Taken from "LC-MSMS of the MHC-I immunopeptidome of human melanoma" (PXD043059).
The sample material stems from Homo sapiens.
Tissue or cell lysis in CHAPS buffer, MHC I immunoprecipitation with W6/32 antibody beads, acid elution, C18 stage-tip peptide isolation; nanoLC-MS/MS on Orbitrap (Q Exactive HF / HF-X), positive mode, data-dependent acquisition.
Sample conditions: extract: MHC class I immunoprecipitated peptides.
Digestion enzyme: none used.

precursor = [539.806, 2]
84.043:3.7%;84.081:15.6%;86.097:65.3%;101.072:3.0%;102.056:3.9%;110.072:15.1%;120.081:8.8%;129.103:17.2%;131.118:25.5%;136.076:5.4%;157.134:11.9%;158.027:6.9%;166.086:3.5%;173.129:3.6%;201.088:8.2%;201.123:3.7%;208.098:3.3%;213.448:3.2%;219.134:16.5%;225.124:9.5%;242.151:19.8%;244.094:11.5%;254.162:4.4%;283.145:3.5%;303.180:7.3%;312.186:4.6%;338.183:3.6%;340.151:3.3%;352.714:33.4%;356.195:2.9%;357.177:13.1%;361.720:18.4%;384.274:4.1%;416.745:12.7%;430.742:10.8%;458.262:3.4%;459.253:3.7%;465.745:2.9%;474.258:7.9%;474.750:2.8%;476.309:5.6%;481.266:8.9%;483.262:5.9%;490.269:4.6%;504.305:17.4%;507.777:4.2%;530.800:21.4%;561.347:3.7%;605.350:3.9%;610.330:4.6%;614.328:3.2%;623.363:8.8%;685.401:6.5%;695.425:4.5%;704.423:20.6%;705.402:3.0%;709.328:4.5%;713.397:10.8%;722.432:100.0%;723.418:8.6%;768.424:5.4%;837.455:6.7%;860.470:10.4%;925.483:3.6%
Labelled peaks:
y2: 219.134
y3: 356.195
y6: 722.432
y6^2+: 361.720
y7: 837.455
y8^2+: 483.262
b2: 242.151
b3: 357.177
b5: 610.330
b6: 723.418
b7: 860.470
b7^2+: 430.742
b8^2+: 481.266
y2-H2O: 201.123
y3-H2O: 338.183
y6-H2O: 704.423
y6-H2O^2+: 352.714
y8-H2O^2+: 474.258
y8-NH3^2+: 474.750
b2-NH3: 225.124
b3-NH3: 340.151
b6-H2O: 705.402
a6: 695.425
prec-H2O^2+: 530.800
internal QD: 244.094
internal PR: 254.162
internal PRIH: 504.305
internal PRIHT: 605.350
immonium Q-NH3: 84.043
immonium L/I: 86.097
immonium Q: 101.072
immonium H: 110.072
Top candidate: LQDPRIHTV
Confidence: confident, 99%
Modifications: none
Molecular formula: C47H79N15O14
Calculated monoisotopic mass: 1077.5931 Da
Share of listed intensity explained: 68%
Bond coverage: 7 of 8
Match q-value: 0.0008
Species: Homo sapiens
Residues whose order the peaks leave open: P4-R5